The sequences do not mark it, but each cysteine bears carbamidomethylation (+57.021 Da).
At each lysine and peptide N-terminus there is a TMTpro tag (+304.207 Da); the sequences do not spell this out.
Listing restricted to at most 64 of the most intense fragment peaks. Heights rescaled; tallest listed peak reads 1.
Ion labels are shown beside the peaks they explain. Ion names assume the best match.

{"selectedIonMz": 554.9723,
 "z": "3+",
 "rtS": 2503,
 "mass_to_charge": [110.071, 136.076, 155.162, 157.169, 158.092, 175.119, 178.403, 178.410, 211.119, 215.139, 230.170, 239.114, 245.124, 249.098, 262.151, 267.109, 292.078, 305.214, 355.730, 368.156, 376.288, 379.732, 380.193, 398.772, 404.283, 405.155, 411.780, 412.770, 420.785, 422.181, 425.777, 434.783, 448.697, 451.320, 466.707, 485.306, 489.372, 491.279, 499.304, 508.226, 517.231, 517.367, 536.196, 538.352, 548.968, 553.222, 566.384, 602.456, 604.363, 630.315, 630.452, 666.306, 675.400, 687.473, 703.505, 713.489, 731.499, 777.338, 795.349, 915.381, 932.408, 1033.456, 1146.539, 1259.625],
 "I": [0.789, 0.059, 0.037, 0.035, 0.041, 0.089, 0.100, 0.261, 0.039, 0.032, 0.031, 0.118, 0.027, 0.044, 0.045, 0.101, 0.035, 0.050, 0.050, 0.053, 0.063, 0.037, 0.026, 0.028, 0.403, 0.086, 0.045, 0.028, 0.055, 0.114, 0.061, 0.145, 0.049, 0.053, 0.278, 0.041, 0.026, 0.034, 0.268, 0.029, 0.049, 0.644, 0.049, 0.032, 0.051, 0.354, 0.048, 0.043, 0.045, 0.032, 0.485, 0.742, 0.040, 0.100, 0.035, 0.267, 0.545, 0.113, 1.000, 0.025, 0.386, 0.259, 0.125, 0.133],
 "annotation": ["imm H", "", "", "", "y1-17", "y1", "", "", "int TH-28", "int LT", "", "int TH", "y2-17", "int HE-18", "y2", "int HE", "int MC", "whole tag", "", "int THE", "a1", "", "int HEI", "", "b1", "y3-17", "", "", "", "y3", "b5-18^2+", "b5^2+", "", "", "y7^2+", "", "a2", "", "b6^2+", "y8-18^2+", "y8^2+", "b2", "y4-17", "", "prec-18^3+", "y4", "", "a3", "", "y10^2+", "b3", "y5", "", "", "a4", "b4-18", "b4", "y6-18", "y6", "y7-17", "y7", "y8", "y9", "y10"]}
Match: VLLTHEIMCSR (almost certain, 99%)
Modified residues: only the fixed ones; Formula: C65[13C]7H124N18[15N]2O20S2; Precursor mass error: +2.0 ppm; Explained intensity: 87%; Backbone bonds with an ion: 10 of 10; Measured neutral mass: 1661.895 Da; Residues the ladder does not order: none

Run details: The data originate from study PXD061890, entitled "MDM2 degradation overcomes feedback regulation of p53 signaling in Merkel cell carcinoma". Origin (species): Homo sapiens. Enzymatic digestion was performed using trypsin. For these measurements the instrument was Orbitrap Fusion Lumos and fragmentation was done by HCD.